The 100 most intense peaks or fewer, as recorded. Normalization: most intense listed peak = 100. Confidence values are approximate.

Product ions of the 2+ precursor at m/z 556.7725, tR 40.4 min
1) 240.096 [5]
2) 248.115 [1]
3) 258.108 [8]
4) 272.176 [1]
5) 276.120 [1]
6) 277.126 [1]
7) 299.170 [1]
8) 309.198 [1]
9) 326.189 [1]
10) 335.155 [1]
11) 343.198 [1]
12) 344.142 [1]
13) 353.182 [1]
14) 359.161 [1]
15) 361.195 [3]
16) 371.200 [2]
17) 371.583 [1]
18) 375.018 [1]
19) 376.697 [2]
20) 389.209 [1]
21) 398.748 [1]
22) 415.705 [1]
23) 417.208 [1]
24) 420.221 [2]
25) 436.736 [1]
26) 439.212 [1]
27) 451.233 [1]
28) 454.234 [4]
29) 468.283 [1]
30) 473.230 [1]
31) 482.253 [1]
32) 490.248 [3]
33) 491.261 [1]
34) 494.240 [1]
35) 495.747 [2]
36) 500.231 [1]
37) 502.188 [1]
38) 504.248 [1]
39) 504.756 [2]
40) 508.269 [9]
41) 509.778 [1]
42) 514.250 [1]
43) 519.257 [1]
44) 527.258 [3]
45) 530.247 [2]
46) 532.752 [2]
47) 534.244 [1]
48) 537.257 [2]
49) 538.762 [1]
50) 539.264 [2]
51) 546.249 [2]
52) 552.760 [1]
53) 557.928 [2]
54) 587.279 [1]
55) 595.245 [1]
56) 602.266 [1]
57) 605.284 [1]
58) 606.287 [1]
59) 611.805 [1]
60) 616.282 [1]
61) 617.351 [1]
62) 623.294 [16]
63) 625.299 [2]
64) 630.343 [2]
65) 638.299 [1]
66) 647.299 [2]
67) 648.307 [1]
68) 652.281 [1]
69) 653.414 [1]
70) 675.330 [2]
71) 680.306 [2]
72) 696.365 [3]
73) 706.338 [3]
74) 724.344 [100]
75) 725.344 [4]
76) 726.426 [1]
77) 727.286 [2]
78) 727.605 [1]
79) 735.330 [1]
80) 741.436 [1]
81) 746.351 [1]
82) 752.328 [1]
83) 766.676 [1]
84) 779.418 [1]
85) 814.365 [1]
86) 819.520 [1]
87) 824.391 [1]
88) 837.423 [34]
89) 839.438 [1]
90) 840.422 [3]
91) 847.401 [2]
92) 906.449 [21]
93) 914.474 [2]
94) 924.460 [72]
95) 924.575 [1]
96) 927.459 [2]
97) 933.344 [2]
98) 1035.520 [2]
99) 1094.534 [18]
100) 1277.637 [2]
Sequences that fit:
  STSITDFWR (prob. 0.99)
Modified residues: none
Monoisotopic mass: 1111.5298 Da
Bonds covered: 6 of 8
Neutral mass: 1111.530 Da
Order not fixed by the main ion series: S1-T2, W8-R9
Peak identities:
y2 361.20
y3 508.27
y4 623.29
y5 724.34
y6 837.42
y7 924.46
b3 276.12
b4 389.21
b5 490.25
b6 605.28
y5-H2O 706.34
y7-H2O 906.45
y8-H2O(2+) 504.25
b3-H2O 258.11
b4-H2O 371.20
b6 isotope 606.29
y5 isotope 725.34

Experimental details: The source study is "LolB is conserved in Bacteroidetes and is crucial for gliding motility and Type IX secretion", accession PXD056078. The sample under study is from Flavobacterium johnsoniae. enzyme=trypsin. Spectrometer: timsTOF Pro.